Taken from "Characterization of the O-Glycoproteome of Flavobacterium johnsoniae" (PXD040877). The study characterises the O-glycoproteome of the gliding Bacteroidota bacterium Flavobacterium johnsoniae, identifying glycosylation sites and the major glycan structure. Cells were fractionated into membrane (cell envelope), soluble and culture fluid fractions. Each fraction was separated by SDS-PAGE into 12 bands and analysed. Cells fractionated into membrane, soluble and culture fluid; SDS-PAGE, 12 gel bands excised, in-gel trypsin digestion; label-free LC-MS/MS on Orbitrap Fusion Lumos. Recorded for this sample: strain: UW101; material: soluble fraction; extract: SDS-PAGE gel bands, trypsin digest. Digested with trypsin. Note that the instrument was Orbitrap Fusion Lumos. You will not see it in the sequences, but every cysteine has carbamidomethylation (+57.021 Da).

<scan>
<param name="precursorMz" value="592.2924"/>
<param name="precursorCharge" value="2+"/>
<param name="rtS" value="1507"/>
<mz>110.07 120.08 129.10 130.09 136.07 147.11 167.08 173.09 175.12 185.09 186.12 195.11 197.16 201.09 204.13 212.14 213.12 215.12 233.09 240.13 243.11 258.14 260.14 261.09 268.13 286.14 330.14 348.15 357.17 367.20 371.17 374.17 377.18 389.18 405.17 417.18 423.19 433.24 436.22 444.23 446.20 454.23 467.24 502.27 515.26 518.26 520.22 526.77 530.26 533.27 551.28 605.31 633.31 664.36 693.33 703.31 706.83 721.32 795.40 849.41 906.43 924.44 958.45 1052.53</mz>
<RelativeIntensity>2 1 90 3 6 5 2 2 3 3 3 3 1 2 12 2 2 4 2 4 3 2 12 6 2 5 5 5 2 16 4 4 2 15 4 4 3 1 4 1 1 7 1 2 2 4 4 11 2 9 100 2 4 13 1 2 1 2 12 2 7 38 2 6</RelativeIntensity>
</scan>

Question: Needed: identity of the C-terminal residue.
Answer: Lysine (K).

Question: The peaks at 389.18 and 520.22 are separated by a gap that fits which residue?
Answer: Gap of 131.04 observed, consistent with residue mass 131.04 for methionine (M).

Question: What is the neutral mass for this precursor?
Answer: The value is 1182.570 Da, the product of (m/z − 1.00728) and 2.

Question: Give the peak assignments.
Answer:
- y1, 147.11
- y2, 204.13
- y3, 367.20
- y4, 454.23
- y5, 551.28
- y6, 664.36
- y7, 795.40
- y8, 924.44
- y9, 1052.53
- y9++, 526.77
- b2, 260.14
- b3, 389.18
- b4, 520.22
- b5, 633.31
- y1-H2O, 129.10
- y1-NH3, 130.09
- y2-H2O, 186.12
- y4-H2O, 436.22
- y5-H2O, 533.27
- y8-H2O, 906.43
- y9-NH3++, 518.26
- b2-NH3, 243.11
- b3-H2O, 371.17
- b6-NH3++, 357.17
- a5, 605.31
- int PS-H2O, 167.08
- int PS, 185.09
- int EM-CO, 233.09
- int KE-H2O, 240.13
- int KE, 258.14
- int EM, 261.09
- int PSY-H2O, 330.14
- int PSY, 348.15
- int EMI, 374.17
- int PSYG, 405.17
- int KEMI, 502.27
- imm. Y, 136.07

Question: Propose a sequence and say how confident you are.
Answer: MKEMIPSYGK
Chance of being right: 0.99

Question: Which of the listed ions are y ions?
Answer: y1, y2, y3, y4, y5, y6, y7, y8 and y9.